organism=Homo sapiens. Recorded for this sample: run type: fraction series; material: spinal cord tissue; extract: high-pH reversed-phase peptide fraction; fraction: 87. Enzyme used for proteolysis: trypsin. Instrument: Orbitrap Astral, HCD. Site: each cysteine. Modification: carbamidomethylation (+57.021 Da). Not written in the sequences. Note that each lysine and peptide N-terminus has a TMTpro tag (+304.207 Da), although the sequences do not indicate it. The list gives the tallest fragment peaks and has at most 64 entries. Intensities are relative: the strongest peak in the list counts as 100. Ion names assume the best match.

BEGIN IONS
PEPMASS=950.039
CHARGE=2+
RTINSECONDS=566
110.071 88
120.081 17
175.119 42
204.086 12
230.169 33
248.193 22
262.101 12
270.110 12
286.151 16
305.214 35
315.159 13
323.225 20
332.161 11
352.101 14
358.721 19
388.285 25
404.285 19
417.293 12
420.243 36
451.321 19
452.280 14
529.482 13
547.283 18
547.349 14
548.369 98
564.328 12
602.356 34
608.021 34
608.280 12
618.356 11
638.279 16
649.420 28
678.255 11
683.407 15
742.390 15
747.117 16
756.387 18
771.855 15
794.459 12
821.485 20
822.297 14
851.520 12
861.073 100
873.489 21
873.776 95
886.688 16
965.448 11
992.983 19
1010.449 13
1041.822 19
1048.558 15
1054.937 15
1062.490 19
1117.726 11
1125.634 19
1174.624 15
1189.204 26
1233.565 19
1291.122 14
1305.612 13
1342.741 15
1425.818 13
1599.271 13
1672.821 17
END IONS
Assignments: 451.321 y1 +K, 548.369 y2 +P, 649.420 y3 +T, 851.520 y5 +TT, 420.243 b1 +D, 1048.558 b7, 120.081 imm F, 305.214 whole tag
Sequence: DGPVFDLTTTPK (70%)